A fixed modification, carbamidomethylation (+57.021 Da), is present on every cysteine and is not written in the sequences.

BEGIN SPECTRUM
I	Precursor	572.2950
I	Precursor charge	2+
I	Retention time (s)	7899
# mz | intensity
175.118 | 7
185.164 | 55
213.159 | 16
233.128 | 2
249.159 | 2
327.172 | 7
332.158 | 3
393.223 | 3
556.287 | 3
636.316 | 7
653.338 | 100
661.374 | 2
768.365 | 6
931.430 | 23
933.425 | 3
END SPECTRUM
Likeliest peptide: VIYDPYAFR, almost certain, 99%
Calculated monoisotopic mass: 1142.5760 Da
Precursor mass error: -0.5 ppm
Explained intensity: 96%
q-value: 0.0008
Neutral mass: 1142.575 Da
Marked peaks: y1 175.118, a2 185.164, b2 213.159, y5(2+) 327.172, int(PYA) 332.158, y3 393.223, y4 556.287, y5-NH3 636.316, y5 653.338, y6 768.365, y7 931.430

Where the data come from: Sample details: organism: Trichodesmium; material: colonies of mixed morphology; setting: open ocean surface, subtropical Atlantic; extract: SDS protein extract, tryptic digest. The digest was prepared with trypsin. What were the spectra measured on? Q Exactive HF.